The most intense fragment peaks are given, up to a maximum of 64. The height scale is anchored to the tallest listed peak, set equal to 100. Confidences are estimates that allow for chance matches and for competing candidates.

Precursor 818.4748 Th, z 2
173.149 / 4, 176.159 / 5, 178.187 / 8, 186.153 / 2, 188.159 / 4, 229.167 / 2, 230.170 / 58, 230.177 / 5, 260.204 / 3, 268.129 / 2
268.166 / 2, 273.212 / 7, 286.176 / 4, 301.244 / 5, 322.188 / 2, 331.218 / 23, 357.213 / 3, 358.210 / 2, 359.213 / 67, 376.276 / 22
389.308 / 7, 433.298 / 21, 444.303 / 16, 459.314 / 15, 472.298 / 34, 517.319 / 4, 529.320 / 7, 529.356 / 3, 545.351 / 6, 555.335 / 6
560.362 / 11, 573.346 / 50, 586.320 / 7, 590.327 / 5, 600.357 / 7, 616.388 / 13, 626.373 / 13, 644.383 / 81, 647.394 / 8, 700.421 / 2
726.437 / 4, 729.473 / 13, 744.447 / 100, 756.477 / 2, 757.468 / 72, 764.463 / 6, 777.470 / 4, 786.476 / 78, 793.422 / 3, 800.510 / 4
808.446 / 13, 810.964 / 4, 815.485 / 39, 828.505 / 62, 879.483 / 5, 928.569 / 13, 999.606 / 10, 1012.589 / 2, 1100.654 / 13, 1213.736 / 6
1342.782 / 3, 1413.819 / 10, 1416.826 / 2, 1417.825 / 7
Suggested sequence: [+229.1629]-EITALAPSTM[+15.9949]K[+229.1629]
Assignment confidence: 0.99
Mods: a TMT 6/10/11-plex tag on the N-terminus, oxidation on M10 and a TMT 6/10/11-plex tag on K11
Elemental formula: C66[13C]8H128N14[15N]2O22S
Theoretical neutral mass: 1634.9319 Da
Bond coverage: 8 of 10
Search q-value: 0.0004
Residues the ladder does not order: P7-S8, T9-M10
Identified fragments: 744.447 is y5-64 | 644.383 is b4 | 786.476 is prec-64^2 | 757.468 is b5 | 359.213 is b1 | 828.505 is b6 | 230.170 is cleaved tag | 573.346 is b3 | 815.485 is y6-64 | 472.298 is b2 | 331.218 is a1 | 376.276 is y1 | 444.303 is a2 | 459.314 is y2-64 | 928.569 is y7-64 | 1100.654 is y9-64 | 626.373 is b4-18 | 729.473 is a5 | 808.446 is y5 | 616.388 is a4 | 560.362 is y3-64 | 999.606 is y8-64 | 647.394 is y4-64 | 555.335 is b3-18 | 545.351 is a3 | 1213.736 is y10-64 | 879.483 is y6 | 800.510 is a6 | 286.176 is ITA internal | 357.213 is TALA internal | 268.166 is ITA-18 internal | 1012.589 is b8

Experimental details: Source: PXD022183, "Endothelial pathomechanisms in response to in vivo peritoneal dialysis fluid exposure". The sample analysed here came from Homo sapiens. Proteolytic enzyme: trypsin. The fragmentation method was HCD, and the measurements were made on Q Exactive.